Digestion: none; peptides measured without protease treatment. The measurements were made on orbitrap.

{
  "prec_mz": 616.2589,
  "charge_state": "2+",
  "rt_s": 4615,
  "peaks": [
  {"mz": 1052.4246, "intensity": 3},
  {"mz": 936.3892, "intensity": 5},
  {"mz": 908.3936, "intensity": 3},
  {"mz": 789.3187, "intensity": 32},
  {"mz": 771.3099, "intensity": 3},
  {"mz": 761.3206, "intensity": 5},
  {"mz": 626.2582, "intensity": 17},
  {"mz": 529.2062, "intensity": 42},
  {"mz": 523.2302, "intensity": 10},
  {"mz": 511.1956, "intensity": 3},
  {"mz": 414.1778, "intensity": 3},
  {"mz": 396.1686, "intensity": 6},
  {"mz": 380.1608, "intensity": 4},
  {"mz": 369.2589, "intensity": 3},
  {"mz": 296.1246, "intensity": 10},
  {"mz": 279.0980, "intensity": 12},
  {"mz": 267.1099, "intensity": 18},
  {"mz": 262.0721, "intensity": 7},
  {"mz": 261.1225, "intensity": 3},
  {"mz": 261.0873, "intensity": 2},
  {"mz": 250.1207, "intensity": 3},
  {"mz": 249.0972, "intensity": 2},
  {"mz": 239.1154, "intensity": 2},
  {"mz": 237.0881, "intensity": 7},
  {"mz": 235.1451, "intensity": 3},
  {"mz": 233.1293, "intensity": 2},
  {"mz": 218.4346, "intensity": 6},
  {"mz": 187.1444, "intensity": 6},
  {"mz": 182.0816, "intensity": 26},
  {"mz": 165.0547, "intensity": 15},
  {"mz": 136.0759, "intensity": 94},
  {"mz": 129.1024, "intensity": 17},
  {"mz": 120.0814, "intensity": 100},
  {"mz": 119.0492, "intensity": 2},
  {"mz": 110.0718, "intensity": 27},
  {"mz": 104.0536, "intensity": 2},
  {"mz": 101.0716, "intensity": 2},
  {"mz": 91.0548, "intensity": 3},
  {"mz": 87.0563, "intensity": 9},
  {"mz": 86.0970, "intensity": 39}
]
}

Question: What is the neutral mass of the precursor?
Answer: From (m/z − 1.00728) × 2 we get 1230.503 Da.

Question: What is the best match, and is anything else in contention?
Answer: HEFDPYFNY
How sure: 0.99

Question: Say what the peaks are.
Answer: immonium N = 87.0563, immonium H = 110.0718, immonium F = 120.0814, immonium Y = 136.0759, y1 = 182.0816, int(PY-CO) = 233.1293, a2 = 239.1154, b2-H2O = 249.0972, int(PY) = 261.1225, b2 = 267.1099, y2-NH3 = 279.0980, y2 = 296.1246, b3-H2O = 396.1686, b3 = 414.1778, b4-H2O = 511.1956, b4 = 529.2062, b5 = 626.2582, b6-H2O = 771.3099, b6 = 789.3187, a7 = 908.3936, b7 = 936.3892

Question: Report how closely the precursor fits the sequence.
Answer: By calculation the m/z is 616.2564, which means an error of +4.1 ppm.